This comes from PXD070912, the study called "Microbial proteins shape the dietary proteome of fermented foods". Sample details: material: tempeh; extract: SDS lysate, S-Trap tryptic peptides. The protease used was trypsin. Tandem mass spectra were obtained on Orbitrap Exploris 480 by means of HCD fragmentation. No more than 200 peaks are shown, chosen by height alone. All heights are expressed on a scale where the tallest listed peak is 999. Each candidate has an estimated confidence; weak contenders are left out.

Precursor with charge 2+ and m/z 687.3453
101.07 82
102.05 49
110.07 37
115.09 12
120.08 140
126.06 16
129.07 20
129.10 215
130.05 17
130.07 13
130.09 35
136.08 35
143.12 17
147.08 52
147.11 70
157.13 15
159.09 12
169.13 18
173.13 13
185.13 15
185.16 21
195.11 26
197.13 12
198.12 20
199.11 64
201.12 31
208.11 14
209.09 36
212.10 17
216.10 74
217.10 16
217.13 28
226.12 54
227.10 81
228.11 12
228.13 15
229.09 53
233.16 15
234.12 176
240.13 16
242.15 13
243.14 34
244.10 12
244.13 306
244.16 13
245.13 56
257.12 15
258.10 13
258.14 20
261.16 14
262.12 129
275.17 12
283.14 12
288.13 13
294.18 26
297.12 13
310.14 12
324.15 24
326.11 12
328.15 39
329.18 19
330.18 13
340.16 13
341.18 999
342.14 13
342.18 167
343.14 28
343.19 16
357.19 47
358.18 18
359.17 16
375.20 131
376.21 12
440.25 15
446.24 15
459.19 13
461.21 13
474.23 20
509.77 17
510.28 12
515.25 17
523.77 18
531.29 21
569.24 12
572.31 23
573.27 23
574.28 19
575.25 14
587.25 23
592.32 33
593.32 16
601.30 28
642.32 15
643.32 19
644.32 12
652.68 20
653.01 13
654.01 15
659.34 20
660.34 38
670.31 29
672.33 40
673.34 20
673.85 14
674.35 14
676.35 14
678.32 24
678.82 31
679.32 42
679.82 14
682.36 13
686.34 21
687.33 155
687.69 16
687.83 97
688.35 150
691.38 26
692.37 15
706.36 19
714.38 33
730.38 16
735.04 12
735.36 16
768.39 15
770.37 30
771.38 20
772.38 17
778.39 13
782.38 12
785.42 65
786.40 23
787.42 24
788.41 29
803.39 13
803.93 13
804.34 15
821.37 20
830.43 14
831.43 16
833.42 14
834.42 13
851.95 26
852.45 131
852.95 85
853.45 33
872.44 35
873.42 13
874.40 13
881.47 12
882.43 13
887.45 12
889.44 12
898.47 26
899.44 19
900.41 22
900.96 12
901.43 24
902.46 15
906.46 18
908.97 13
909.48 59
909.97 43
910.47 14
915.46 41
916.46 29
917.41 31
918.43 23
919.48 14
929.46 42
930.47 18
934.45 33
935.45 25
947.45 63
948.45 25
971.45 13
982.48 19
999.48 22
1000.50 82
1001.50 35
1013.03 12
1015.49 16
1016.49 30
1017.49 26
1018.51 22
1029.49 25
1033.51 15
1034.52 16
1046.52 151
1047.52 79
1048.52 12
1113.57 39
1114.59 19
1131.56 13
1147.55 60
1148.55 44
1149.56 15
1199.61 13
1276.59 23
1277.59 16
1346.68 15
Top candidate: NNNPFSFLVPPQ, probability 99%
Precursor mass error: -1.1 ppm
Intensity explained: 34%
Backbone bonds with an ion: 7 of 11
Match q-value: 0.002
Observed mass: 1372.676 Da
Peptide ends: one end was not made by the enzyme
Order not shown by the fragments: P4-F5, S6-L8
Peak assignments: 147.08 is y1, 244.13 is y2, 341.18 is y3, 440.25 is y4, 229.09 is b2, 343.14 is b3, 587.25 is b5, 934.45 is b8, 1033.51 is b9, 129.07 is y1-H2O, 130.05 is y1-NH3, 226.12 is y2-H2O, 227.10 is y2-NH3, 324.15 is y3-NH3, 326.11 is b3-NH3, 569.24 is b5-H2O, 804.34 is b7-NH3, 917.41 is b8-NH3, 1015.49 is b9-H2O, 1016.49 is b9-NH3, 294.18 is internal VPP, 359.17 is internal NPF, 592.32 is internal PFSFL, 691.38 is internal PFSFLV, 101.07 is Imm-Q, 120.08 is Imm-F, 228.11 is y2-NH3+i, 245.13 is y2+i, 342.18 is y3+i, 343.19 is y3+2i, 593.32 is internal PFSFL+i, 935.45 is b8+i, 1017.49 is b9-NH3+i, 1018.51 is b9-NH3+2i, 1034.52 is b9+i